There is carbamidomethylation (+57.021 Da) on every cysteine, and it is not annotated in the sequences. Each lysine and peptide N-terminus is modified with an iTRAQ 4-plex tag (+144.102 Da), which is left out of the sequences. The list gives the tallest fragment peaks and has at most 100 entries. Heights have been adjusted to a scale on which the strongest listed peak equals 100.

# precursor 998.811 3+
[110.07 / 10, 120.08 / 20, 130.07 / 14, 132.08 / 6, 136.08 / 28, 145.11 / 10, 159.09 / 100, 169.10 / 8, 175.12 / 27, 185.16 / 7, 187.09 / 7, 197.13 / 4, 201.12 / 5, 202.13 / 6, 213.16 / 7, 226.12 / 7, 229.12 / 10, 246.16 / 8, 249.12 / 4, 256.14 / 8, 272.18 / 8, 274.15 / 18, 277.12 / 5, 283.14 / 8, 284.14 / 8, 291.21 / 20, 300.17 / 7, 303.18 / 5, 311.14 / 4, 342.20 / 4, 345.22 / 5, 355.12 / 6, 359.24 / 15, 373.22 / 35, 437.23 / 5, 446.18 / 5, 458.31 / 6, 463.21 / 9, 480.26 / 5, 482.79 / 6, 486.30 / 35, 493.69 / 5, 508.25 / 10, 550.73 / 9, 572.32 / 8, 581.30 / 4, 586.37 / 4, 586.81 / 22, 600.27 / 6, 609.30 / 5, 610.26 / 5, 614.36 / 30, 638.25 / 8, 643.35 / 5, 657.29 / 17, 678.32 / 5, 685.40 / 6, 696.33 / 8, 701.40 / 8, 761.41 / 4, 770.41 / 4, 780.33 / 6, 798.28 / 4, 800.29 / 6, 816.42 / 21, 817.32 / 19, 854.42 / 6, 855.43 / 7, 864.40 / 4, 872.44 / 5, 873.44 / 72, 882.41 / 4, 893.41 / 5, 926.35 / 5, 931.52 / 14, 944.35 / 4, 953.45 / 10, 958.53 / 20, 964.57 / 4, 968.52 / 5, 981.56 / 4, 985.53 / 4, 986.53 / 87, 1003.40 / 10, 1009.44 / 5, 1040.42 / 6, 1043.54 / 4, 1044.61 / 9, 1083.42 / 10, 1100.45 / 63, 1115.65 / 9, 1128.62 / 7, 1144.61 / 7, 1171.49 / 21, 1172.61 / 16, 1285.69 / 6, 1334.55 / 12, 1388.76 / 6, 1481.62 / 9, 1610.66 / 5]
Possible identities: {"EVIQSDGLWLVEFYAPWCGHCQR": 0.99}
Modified residues: only the fixed ones; Monoisotopic mass: 2993.4075 Da; Share of listed intensity explained: 75%; Bond coverage: 22 of 22; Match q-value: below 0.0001; From protein: Protein disulfide-isomerase A6 (Pdia6, Q922R8); Species: Mus musculus; Measured neutral mass: 2993.411 Da; Order taken from the database: none
Fragment assignments:
* 110.07 = imm. H
* 120.08 = imm. F
* 136.08 = imm. Y
* 145.11 = whole tag
* 159.09 = imm. W
* 169.10 = internal-AP
* 175.12 = y1+
* 185.16 = internal-VI-CO
* 201.12 = internal-VE-CO
* 213.16 = internal-VI
* 229.12 = internal-VE
* 246.16 = a1+
* 249.12 = internal-EF-CO
* 256.14 = internal-PW-CO
* 272.18 = internal-LW-CO
* 274.15 = b1+
* 277.12 = internal-EF
* 283.14 = internal-FY-CO
* 284.14 = internal-PW
* 300.17 = internal-LW
* 303.18 = y2+
* 311.14 = internal-FY
* 342.20 = internal-LVE
* 345.22 = a2+
* 355.12 = internal-CGH
* 373.22 = b2+
* 446.18 = y3-NH3+
* 458.31 = a3+
* 463.21 = y3+
* 486.30 = b3+
* 493.69 = y7-NH3++
* 550.73 = y8++
* 586.37 = a4+
* 600.27 = y4+
* 614.36 = b4+
* 638.25 = internal-PWCGH
* 657.29 = y5+
* 701.40 = b5+
* 798.28 = internal-PWCGHC
* 800.29 = y6-NH3+
* 816.42 = b6+
* 817.32 = y6+
* 855.43 = b7-H2O+
* 873.44 = b7+
* 958.53 = a8+
* 968.52 = b8-H2O+
* 986.53 = b8+
* 1003.40 = y7+
* 1083.42 = y8-NH3+
* 1100.45 = y8+
* 1144.61 = a9+
* 1171.49 = y9+
* 1172.61 = b9+
* 1285.69 = b10+
* 1334.55 = y10+
* 1481.62 = y11+
* 1610.66 = y12+

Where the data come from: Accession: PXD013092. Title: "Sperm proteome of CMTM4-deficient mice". The sample was obtained from Mus musculus. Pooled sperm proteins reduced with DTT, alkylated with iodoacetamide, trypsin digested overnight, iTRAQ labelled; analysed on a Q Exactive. Sample conditions: material: sperm; itraq mix: Cmtm4 knockout and wild type. Digest: trypsin. The mass spectrometer was Q Exactive.